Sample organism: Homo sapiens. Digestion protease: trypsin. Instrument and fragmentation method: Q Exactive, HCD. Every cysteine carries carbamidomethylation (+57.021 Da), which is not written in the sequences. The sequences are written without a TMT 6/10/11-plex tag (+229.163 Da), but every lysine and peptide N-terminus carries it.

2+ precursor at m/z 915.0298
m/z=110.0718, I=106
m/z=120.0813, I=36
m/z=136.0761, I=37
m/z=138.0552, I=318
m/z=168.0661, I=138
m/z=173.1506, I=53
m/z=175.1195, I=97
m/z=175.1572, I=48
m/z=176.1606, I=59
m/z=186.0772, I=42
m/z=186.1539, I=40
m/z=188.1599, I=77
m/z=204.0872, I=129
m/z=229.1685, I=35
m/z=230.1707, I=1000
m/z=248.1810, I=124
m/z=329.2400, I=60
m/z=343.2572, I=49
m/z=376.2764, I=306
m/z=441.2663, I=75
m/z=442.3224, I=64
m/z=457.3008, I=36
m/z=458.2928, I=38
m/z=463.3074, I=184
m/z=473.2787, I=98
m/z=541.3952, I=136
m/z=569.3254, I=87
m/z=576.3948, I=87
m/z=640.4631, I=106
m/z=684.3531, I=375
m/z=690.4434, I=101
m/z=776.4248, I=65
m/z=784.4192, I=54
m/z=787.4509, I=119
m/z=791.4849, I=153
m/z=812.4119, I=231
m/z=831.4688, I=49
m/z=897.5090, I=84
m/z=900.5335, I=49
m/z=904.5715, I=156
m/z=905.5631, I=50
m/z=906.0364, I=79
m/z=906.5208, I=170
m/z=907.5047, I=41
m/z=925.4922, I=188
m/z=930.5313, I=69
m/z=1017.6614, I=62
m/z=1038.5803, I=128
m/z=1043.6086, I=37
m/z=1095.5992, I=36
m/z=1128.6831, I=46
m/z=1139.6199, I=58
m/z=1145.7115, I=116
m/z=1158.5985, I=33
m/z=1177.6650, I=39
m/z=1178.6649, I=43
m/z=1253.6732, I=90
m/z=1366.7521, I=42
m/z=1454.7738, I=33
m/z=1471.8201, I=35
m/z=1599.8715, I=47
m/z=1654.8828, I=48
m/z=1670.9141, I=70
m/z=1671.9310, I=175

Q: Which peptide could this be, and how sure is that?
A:
#1 PNQDQILTNLSK, probability 99%

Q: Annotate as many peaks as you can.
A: tag ion 230.17 | y(1) 376.28 | b(2) 441.27 | y(2) 463.31 | b(3) 569.33 | y(3) 576.39 | b(4) 684.35 | y(4) 690.44 | a(5) 784.42 | y(5) 791.48 | b(5) 812.41 | y(6) 904.57 | prec-NH3++ 906.52 | b(6) 925.49 | y(7) 1017.66 | b(7) 1038.58 | y(8)-NH3 1128.68 | b(8) 1139.62 | y(8) 1145.71 | b(9) 1253.67 | b(10) 1366.75